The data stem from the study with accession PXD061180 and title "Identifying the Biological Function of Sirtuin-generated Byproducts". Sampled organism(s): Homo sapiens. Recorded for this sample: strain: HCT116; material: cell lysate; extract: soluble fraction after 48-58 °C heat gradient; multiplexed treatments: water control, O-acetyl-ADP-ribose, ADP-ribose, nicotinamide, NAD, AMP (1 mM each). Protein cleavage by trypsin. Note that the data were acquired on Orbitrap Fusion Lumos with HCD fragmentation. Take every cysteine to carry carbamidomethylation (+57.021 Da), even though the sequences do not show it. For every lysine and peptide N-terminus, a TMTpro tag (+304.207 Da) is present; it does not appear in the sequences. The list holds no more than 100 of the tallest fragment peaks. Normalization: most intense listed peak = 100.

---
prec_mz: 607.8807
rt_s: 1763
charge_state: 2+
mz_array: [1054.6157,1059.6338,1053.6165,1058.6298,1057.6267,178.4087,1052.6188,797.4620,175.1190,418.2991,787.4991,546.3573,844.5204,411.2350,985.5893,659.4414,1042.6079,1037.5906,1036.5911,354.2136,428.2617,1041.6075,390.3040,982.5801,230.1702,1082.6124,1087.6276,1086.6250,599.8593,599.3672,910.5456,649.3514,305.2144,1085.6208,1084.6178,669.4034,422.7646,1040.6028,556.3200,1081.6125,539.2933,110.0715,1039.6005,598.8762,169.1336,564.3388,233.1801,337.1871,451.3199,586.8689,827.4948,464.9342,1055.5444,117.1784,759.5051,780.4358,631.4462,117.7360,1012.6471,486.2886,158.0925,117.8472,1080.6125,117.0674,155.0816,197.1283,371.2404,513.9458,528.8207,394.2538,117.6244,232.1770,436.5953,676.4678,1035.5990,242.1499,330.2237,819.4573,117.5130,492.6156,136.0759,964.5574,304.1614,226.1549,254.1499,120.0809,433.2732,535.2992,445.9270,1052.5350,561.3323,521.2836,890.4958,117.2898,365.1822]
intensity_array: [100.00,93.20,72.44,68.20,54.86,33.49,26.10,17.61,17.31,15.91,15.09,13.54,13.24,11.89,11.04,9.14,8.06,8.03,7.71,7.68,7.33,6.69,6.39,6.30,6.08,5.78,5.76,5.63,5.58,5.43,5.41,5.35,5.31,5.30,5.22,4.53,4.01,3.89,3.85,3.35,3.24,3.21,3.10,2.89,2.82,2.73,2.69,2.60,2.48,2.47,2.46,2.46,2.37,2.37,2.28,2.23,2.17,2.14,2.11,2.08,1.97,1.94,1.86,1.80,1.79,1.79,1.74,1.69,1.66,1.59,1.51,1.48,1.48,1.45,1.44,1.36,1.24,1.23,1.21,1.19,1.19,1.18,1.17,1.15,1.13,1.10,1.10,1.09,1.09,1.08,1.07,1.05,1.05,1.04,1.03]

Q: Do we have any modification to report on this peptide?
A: Modifications to report: none.

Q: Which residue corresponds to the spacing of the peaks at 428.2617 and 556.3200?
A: The spacing comes out at 128.0583. That corresponds to glutamine (Q), residue mass 128.0586.

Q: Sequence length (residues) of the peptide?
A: 8 residues in total.

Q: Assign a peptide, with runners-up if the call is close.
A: IQLQGPVR
Match confidence: 0.99

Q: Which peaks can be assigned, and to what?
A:
797.4620,y7
175.1190,y1
418.2991,b1
787.4991,b4
546.3573,b2
844.5204,b5
411.2350,y4-NH3
659.4414,b3
354.2136,y3-NH3
428.2617,y4
390.3040,a1
599.3672,precursor-NH3^2
305.2144,intact tag
669.4034,y6
556.3200,y5
539.2933,y5-NH3
598.8762,precursor-H2O^2
827.4948,b5-NH3
759.5051,a4
780.4358,y7-NH3
631.4462,a3
158.0925,y1-NH3
371.2404,y3
254.1499,internal GPV

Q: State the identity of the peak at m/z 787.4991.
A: m/z: 787.4991 | Ion: b4 | Description: the first 4 residues (IQLQ), charge 1+

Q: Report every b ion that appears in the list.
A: b1, b2, b3, b4 and b5.

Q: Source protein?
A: TATA box-binding protein-associated factor RNA polymerase I subunit C (TAF1C, Q15572), residues 262 to 269.

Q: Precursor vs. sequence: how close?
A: The calculated m/z is 607.8806, so the error is +0.1 ppm.